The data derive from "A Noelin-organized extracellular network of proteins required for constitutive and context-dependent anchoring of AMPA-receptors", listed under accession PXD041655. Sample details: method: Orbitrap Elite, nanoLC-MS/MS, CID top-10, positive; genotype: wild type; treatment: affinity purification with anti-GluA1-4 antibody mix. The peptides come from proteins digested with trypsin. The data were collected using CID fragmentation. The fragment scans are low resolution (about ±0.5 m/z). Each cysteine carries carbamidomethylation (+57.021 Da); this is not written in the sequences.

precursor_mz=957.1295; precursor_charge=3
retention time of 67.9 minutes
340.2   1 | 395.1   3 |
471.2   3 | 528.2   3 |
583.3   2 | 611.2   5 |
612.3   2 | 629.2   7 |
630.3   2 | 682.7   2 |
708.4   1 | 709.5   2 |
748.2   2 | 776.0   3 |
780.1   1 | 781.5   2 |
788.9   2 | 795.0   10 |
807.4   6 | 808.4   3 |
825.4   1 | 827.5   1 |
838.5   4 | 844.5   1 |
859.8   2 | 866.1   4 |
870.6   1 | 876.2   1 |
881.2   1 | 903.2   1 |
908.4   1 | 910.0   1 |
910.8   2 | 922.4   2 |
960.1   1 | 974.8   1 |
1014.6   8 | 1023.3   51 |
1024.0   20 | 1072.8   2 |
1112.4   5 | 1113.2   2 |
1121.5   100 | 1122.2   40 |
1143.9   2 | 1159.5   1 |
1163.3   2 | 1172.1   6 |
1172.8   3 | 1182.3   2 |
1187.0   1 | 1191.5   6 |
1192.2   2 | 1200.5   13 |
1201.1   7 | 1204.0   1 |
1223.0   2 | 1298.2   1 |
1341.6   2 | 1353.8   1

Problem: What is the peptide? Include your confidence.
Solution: (pyro)-QDIMGTPVPETTLYHTFQQSSLQHK 0.99

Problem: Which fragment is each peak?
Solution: y(19)++ at 1121.5; y(17)++ at 1023.3; y(21)++ at 1200.5; b(6) at 629.2; b(8)-H2O at 807.4; b(6)-H2O at 611.2; y(3)-NH3 at 395.1; b(4) at 471.2; b(5) at 528.2; y(18)++ at 1072.8; b(6) isotope at 630.3

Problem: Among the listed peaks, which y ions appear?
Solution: y17, y18, y19 and y21.

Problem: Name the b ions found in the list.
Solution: b4, b5 and b6.